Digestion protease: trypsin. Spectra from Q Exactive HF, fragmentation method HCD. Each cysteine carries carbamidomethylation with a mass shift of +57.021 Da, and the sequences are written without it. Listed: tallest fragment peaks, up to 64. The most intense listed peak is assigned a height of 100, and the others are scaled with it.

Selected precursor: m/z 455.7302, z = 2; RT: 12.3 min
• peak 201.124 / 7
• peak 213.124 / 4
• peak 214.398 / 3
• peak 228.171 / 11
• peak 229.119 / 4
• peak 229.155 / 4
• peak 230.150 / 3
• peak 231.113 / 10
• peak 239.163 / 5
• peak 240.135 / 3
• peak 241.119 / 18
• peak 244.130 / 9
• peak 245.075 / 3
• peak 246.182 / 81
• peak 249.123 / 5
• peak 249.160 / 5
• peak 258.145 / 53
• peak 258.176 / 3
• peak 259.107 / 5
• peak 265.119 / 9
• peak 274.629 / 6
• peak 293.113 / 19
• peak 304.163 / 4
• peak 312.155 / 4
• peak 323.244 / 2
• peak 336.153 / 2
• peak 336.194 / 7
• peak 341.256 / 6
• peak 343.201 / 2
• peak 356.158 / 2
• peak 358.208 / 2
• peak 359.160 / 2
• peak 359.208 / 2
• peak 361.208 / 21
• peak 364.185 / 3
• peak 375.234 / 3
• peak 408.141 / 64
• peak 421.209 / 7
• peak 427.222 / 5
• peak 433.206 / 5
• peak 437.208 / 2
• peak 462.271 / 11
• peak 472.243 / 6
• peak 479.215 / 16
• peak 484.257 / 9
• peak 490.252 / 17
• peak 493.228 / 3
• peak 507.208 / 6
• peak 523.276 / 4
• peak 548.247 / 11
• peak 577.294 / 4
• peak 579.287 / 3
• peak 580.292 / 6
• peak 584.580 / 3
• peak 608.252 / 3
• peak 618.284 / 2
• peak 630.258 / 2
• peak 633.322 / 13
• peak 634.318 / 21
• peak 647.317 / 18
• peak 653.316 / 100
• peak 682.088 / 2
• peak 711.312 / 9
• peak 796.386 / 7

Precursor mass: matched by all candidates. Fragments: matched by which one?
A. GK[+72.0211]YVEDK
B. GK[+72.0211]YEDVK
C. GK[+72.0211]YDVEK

B
Matched b and y fragment ions: 5 for A, 7 for B and 5 for C.

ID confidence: probable
Fragment annotation:
- 246.182: y2
- 361.208: y3
- 490.252: y4
- 653.316: y5
- 427.222: y6²⁺
- 258.145: b2
- 421.209: b3
- 228.171: y2-H2O
- 229.155: y2-NH3
- 343.201: y3-H2O
- 472.243: y4-H2O
- 240.135: b2-H2O
- 241.119: b2-NH3
- 230.150: a2
- 245.075: int. ED
- 265.119: int. YE-CO
- 293.113: int. YE
- 336.194: int. K[+72.0211]Y-CO
- 364.185: int. K[+72.0211]Y
- 408.141: int. YED
- 493.228: int. K[+72.0211]YE
- 507.208: int. YEDV